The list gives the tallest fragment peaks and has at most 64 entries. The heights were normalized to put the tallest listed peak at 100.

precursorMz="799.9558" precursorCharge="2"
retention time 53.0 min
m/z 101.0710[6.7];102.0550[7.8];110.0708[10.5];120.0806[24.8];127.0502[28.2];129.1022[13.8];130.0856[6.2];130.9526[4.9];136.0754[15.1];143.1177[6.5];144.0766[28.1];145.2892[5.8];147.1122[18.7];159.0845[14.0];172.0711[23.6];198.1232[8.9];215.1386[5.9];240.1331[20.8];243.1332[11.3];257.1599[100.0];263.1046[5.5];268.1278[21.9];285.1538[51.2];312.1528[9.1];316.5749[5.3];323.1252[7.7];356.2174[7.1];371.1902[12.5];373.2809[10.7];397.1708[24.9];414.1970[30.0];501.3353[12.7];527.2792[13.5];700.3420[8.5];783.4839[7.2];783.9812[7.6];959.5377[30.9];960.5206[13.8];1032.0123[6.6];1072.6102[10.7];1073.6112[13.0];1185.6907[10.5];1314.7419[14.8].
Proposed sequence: (cam)-NLELLSEIEQLIK (more likely than not, 75%)
Measured neutral mass: 1597.897 Da
Ions assigned: 101.0710 -> Q immonium, 102.0550 -> E immonium, 129.1022 -> y(1)-H2O+, 130.0856 -> y(1)-NH3+, 144.0766 -> a(1)+, 147.1122 -> y(1)+, 172.0711 -> b(1)+, 215.1386 -> internal-LE-CO, 243.1332 -> internal-LE, 257.1599 -> a(2)+, 268.1278 -> b(2)-NH3+, 285.1538 -> b(2)+, 356.2174 -> internal-LEL, 371.1902 -> internal-IEQ, 373.2809 -> y(3)+, 397.1708 -> b(3)-NH3+, 414.1970 -> b(3)+, 501.3353 -> y(4)+, 527.2792 -> b(4)+, 959.5377 -> y(8)+, 1072.6102 -> y(9)+, 1073.6112 -> y(9)+ M+1, 1185.6907 -> y(10)+, 1314.7419 -> y(11)+

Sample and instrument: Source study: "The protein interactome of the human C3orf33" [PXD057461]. Organism(s): Homo sapiens. Sample conditions: strain: U2OS; material: cells; genotype: stable expression of 3xFlag-tagged C3orf33; treatment: anti-Flag affinity purification; medium: DMEM high glucose with 10% FBS; extract: anti-Flag bead eluate (3xFlag peptide competition). Digestion protease: trypsin. Data acquired on Q Exactive.